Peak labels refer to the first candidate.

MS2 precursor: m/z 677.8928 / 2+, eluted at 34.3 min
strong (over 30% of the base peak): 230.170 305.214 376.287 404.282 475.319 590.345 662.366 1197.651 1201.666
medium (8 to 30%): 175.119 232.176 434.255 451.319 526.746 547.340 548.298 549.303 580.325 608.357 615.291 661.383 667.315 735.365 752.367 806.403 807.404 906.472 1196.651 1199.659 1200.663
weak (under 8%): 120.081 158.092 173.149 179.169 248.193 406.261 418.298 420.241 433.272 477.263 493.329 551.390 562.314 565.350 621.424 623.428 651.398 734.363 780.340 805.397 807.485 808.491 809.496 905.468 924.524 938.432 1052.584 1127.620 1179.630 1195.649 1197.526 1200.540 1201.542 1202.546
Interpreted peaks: tag ion (305.214); a1 (406.261); b1 (434.255); y1 (451.319); b2 (548.298); y3 (621.424); b4 (734.363); b5 (805.397); y5 (807.485)
Candidate peptides:
1) [TMTpro]-ENDAAVK[TMTpro] (prob. 0.50)
2) [TMTpro]-EENGAVK[TMTpro] (prob. 0.40)
Precursor neutral mass: 1353.771 Da

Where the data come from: The sample was obtained from Homo sapiens. The sample was digested using trypsin. Mass spectrometer: Orbitrap Exploris 480. Fragmentation method: HCD.